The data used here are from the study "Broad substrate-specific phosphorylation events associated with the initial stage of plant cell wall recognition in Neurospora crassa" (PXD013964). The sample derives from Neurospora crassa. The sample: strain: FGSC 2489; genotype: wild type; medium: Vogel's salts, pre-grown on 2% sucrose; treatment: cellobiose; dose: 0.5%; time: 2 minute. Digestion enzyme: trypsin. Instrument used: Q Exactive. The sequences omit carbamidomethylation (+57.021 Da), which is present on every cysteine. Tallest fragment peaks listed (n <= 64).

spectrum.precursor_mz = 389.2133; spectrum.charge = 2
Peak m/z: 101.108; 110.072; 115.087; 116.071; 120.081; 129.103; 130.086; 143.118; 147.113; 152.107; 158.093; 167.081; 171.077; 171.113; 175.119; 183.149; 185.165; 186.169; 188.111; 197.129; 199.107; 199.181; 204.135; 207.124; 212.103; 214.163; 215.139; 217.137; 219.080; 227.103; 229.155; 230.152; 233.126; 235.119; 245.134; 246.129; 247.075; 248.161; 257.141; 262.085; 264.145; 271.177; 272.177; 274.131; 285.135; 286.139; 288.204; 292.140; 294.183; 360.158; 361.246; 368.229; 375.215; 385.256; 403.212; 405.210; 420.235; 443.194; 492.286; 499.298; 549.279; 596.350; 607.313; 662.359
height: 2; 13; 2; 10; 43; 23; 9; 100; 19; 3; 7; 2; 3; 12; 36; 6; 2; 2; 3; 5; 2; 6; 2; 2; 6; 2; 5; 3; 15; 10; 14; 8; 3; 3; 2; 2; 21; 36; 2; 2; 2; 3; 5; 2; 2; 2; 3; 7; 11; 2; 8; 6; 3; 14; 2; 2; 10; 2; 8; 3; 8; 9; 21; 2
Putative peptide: GLDMITK
Est. probability: 99%
PTMs: none
Mass error: +2.3 ppm
Cleavages seen: 5 of 6
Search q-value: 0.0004
Protein: Prohibitin (NCU08946, Q1K6R7)
Protein positions: 5-11
Precursor neutral mass: 776.412 Da
Order not fixed by the main ion series: G1-L2
Peak assignments: y1 147.113, y2 248.161, y3 361.246, y4 492.286, y5 607.313, b2 171.113, b3 286.139, y1-H2O 129.103, y1-NH3 130.086, y2-H2O 230.152, a2 143.118, LDM internal 360.158, imm. K 101.108